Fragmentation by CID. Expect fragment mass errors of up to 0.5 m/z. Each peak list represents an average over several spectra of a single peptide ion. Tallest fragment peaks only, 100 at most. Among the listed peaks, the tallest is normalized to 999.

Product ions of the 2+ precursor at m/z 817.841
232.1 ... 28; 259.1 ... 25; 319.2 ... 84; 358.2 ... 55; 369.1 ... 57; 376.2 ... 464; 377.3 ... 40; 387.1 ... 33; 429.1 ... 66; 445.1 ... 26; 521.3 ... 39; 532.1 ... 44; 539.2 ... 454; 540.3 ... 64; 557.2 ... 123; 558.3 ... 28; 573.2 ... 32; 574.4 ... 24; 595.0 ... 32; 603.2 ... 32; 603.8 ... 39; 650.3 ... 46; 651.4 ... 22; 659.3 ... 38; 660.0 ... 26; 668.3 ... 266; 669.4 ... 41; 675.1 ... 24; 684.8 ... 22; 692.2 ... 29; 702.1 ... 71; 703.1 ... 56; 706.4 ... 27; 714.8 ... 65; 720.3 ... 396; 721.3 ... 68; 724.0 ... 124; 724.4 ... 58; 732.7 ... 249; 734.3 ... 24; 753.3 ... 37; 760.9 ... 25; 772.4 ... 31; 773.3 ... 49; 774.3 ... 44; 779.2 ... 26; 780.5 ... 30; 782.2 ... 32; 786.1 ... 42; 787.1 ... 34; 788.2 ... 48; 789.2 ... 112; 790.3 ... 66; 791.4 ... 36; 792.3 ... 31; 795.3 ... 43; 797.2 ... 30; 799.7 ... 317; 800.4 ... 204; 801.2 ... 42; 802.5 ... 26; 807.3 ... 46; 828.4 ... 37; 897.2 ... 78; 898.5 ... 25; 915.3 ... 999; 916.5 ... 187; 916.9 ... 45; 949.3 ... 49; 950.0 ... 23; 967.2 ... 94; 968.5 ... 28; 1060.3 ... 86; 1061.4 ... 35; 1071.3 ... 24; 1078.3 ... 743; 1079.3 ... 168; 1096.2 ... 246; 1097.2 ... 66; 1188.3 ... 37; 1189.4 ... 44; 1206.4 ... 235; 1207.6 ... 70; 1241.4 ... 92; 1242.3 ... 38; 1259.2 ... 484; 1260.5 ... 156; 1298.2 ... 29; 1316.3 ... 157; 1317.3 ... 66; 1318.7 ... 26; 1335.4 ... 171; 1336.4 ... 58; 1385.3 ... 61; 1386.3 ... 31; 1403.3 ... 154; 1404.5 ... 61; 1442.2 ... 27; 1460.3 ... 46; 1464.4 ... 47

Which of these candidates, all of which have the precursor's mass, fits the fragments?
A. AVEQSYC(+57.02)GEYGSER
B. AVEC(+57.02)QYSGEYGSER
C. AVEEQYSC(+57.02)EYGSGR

AVEEQYSC(+57.02)EYGSGR, option C. Matches among the b and y ions: 9 for A, 7 for B and 24 for C.

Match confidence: 99%
Ion assignments: 232.1: y2+; 319.2: y3+; 376.2: y4+; 539.2: y5+; 668.3: y6+; 828.4: y7+; 915.3: y8+; 1078.3: y9+; 1206.4: y10+; 1335.4: y11+; 1464.4: y12+; 732.7: y12++; 429.1: b4+; 557.2: b5+; 720.3: b6+; 807.3: b7+; 967.2: b8+; 1096.2: b9+; 1259.2: b10+; 1316.3: b11+; 1403.3: b12+; 358.2: y4-H2O+; 650.3: y6-H2O+; 897.2: y8-H2O+; 1060.3: y9-H2O+; 1188.3: y10-H2O+; 1189.4: y10-NH3+; 724.0: y12-H2O++; 789.2: b7-H2O+; 949.3: b8-H2O+; 1241.4: b10-H2O+; 692.2: a6+; 377.3: y4+ M+1; 558.3: b5+ M+1; 651.4: y6-H2O+ M+1; 669.4: y6+ M+1; 721.3: b6+ M+1; 1097.2: b9+ M+1; 1207.6: y10+ M+1; 1336.4: y11+ M+1; 1404.5: b12+ M+1